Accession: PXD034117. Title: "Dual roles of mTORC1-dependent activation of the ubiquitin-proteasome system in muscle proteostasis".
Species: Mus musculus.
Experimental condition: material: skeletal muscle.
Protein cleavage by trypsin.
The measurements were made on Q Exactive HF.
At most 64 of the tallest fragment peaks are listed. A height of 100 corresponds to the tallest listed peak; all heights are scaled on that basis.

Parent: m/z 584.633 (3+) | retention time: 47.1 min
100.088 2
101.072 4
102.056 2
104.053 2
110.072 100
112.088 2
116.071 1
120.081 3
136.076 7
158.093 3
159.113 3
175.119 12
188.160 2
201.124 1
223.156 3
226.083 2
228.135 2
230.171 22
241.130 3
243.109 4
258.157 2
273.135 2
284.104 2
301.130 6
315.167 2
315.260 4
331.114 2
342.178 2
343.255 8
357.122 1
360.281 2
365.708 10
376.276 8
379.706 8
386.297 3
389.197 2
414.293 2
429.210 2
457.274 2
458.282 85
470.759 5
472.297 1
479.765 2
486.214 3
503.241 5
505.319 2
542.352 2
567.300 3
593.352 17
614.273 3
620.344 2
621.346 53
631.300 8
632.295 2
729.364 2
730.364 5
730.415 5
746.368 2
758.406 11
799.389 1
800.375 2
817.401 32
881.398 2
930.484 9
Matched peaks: [(175.119, "y1"), (881.398, "y7"), (343.255, "b1"), (458.282, "b2"), (621.346, "b3"), (758.406, "b4"), (379.706, "b4^2"), (479.765, "b6^2"), (158.093, "y1-NH3"), (389.197, "y3-CH4SO"), (503.241, "y4-CH4SO"), (631.300, "y5-CH4SO"), (730.364, "y6-CH4SO"), (817.401, "y7-CH4SO"), (930.484, "y8-CH4SO"), (470.759, "b6-H2O^2"), (315.260, "a1"), (593.352, "a3"), (730.415, "a4"), (201.124, "internal-IS"), (228.135, "internal-VQ"), (243.109, "internal-QN"), (273.135, "internal-YH-CO"), (301.130, "internal-YH"), (315.167, "internal-SVQ"), (342.178, "internal-VQN"), (429.210, "internal-SVQN"), (101.072, "immonium Q"), (104.053, "immonium M"), (110.072, "immonium H"), (112.088, "immonium R-NH3"), (136.076, "immonium Y"), (230.171, "tag ion")]
Call: (tmt)-LDYHISVQNM(ox)MR
P(correct): 60%
Also possible: (tmt)-LDYHISVQNMM(ox)R 35%
Too few site-determining ions to place the modification firmly.
Protein match: ATP synthase peripheral stalk subunit b, mitochondrial (Atp5pb, Q9CQQ7)
Taxon: Mus musculus
Precursor neutral mass: 1750.877 Da